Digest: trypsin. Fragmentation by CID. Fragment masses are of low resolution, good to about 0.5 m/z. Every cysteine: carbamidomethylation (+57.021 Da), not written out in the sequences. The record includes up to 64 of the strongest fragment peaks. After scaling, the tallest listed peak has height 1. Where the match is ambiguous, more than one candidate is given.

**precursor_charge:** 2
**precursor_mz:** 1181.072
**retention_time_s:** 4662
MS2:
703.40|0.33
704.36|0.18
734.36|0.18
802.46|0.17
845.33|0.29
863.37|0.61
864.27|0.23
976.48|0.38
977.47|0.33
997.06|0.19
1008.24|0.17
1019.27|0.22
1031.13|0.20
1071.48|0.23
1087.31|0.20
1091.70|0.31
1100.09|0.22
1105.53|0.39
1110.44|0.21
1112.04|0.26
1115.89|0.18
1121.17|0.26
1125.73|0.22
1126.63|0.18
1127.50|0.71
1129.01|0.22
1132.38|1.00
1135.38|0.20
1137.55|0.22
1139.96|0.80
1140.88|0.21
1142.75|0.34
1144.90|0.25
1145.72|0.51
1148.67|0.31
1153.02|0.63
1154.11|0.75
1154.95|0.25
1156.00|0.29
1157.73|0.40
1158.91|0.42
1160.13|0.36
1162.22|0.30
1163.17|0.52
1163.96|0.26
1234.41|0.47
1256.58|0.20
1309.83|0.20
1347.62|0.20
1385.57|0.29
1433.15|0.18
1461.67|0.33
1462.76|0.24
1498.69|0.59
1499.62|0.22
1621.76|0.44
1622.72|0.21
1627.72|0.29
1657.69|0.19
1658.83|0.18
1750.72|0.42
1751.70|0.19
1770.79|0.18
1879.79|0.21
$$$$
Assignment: GVIVLEECNLEEIEEEELSK - near certain
Matched intensity: 41%
Bond coverage: 12 of 19
Stretches of unproven order: V2-V4, E15-K20
Fragment ions: y6 = 734.36; y7 +E = 863.37; y8 +I = 976.48; y9 +E = 1105.53; y10 +E = 1234.41; y11 +L = 1347.62; y12 +N = 1461.67; y13 +C = 1621.76; y14 +E = 1750.72; y15 +E = 1879.79; y16^2+ +L = 997.06; y19^2+ +VIV = 1153.02; b10 = 1127.50; b11 +E = 1256.58; b12 +E = 1385.57; b13 +I = 1498.69; b14 +E = 1627.72; y7-18 = 845.33; y13-18^2+ = 802.46; b10-17 = 1110.44; y7 iso1 = 864.27; y12 iso1 = 1462.76; b13 iso1 = 1499.62; y13 iso1 = 1622.72; y14 iso1 = 1751.70